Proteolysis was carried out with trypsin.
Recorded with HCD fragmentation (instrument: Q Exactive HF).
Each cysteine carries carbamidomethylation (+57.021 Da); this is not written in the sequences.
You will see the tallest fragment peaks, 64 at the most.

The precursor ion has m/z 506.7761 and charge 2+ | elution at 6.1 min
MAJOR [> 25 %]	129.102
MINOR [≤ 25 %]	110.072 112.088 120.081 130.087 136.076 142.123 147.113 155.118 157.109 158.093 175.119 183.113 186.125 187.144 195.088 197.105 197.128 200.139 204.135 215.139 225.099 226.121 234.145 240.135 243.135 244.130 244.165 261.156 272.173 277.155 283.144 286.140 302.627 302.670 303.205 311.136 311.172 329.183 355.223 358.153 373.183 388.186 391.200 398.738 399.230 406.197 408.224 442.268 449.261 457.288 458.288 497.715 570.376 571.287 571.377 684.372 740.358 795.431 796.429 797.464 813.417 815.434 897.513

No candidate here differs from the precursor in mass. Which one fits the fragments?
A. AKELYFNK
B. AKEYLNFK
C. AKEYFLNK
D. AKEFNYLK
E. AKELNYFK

Option A.

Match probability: 0.99
Ions assigned: [(147.113, "y1"), (261.156, "y2"), (408.224, "y3"), (571.287, "y4"), (684.372, "y5"), (813.417, "y6"), (200.139, "b2"), (329.183, "b3"), (442.268, "b4"), (129.102, "y1-18"), (130.087, "y1-17"), (244.130, "y2-17"), (391.200, "y3-17"), (183.113, "b2-17"), (311.172, "b3-18"), (388.186, "int. ELY-18"), (406.197, "int. ELY"), (120.081, "imm F"), (136.076, "imm Y")]